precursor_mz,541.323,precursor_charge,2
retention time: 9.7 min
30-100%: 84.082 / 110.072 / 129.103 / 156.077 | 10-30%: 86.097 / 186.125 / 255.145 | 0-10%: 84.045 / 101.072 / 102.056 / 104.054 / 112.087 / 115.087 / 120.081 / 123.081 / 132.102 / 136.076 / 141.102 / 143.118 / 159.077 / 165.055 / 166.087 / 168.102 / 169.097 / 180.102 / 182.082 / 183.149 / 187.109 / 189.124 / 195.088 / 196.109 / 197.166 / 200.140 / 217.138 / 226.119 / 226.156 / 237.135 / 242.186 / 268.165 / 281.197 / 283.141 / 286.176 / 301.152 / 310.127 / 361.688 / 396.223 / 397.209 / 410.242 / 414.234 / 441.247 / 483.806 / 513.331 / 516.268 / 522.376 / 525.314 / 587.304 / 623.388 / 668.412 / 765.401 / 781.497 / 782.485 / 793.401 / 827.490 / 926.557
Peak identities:
- y1, 156.077
- y2, 255.145
- y4, 441.247
- y6, 668.412
- y7, 781.497
- y9^2, 483.806
- b3, 301.152
- b4, 414.234
- b8, 827.490
- b9, 926.557
- y2-H2O, 237.135
- b3-H2O, 283.141
- b4-H2O, 396.223
- b4-NH3, 397.209
- b6-H2O, 623.388
- internal-VS-H2O, 169.097
- internal-GK, 186.125
- internal-VS, 187.109
- internal-KL, 242.186
- internal-VSV-H2O, 268.165
- internal-VSV, 286.176
- Imm-K-NH3, 84.082
- Imm-L/I, 86.097
- Imm-H, 110.072
Potential peptides: {"DGKLKVSVVH": "99%"}
PTMs: none; Chemical formula: C48H84N14O14; Theoretical neutral mass: 1080.6291 Da; Share of listed intensity explained: 58%; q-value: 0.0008; Protein match: Putative Vitamin B12 transporter BtuB (NITMOv2_1830, A0A0K2GBC1); Location: 492-501; Cleavage: one end was not made by the enzyme; Residues the ladder does not order: G2-K3, K5-V6, S7-V8

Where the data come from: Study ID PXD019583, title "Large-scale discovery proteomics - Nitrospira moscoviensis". Material from Nitrospira moscoviensis was analysed. Sample conditions: strain: M-1; genome: NZ_CP011801.1; material: cells; medium: NOB mineral salts medium with nitrite; setting: membrane bioreactor, steady state; extract: membrane protein fraction (DDM solubilised). Proteins were digested with chymotrypsin. Instrument: Q Exactive.